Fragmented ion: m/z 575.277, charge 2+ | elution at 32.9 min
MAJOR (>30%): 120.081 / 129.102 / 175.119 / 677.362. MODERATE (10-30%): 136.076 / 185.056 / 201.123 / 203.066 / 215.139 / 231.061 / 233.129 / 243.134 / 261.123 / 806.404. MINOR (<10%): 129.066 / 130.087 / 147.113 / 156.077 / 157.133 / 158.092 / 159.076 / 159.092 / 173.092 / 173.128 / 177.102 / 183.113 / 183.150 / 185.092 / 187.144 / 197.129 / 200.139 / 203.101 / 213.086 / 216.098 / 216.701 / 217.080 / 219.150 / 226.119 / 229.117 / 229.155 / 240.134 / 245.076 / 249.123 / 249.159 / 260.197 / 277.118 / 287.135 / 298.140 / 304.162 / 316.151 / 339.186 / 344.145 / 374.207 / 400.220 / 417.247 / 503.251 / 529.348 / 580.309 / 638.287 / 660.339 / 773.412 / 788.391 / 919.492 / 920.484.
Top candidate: DDLEPYIER
Probability correct: 99%
PTMs: none
Molecular formula: C50H76N12O19
Calculated mass: 1148.5350 Da
Backbone bonds with an ion: 7 of 8
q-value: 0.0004
Cleavage: one end was not made by the enzyme
Order not shown by the fragments: none
Annotation:
136.076	Y immonium
158.092	y1-NH3
175.119	y1
201.123	int. DL-CO
203.066	a2
215.139	int. LE-CO
229.117	int. DL
231.061	b2
233.129	int. PY-CO
243.134	int. LE
261.123	int. PY
287.135	y2-NH3
304.162	y2
316.151	a3
339.186	y5++
344.145	b3
374.207	int. PYI
400.220	y3-NH3
417.247	y3
503.251	int. LEPY
580.309	y4
660.339	y5-NH3
677.362	y5
788.391	y6-H2O
806.404	y6
919.492	y7

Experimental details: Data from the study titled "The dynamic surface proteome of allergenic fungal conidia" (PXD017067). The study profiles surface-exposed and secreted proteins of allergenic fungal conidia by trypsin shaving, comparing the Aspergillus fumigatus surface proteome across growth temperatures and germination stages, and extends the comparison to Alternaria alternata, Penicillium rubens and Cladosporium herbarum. Conditions of this sample: organism: Alternaria alternata; material: resting conidia. Cleaved with trypsin. The spectra were recorded on Q Exactive.